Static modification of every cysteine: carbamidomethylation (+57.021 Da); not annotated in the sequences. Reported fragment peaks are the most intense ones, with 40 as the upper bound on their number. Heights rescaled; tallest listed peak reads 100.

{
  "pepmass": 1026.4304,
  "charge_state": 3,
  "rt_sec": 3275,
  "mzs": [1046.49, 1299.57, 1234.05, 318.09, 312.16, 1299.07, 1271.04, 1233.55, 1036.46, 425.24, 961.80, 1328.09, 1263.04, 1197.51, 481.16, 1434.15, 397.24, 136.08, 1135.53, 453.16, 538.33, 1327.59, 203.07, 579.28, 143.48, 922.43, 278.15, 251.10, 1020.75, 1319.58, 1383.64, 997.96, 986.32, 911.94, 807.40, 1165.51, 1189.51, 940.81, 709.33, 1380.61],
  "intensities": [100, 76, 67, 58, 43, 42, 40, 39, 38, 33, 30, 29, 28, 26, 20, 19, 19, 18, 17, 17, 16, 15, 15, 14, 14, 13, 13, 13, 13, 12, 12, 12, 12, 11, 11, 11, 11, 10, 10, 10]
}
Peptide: SDDYMN[Ammonia-loss]NYPGDRPADFTVNDEVSDVMK
Confidence: long shot
Close rivals: SDDYMNN[Ammonia-loss]YPGDRPADFTVNDEVSDVMK (long shot)
Observed mass: 3076.269 Da
Interpreted peaks (top candidate):
y19++	1046.49
y23++ M+1	1299.57
y22++ M+1	1234.05
b3+	318.09
y23++	1299.07
y22++	1233.55
y9+	1036.46
b4+	481.16
immonium Y	136.08
y10+	1135.53
a4+	453.16
b2+	203.07
y5+	579.28
y8+	922.43
y2+	278.15
p-NH3+++	1020.75
y12+	1383.64
y18++	997.96
b8+	986.32
y16++	911.94
y7+	807.40
y24++	1380.61

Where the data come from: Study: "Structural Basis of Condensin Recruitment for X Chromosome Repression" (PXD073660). In terms of species, the sample is from Caenorhabditis elegans. Sample details: treatment: BS3 cross-linking; dose: 0.5 mM BS3; extract: in-gel trypsin digest of cross-linked bands. Enzymatic digestion was performed using trypsin. Data were collected on Orbitrap Ascend.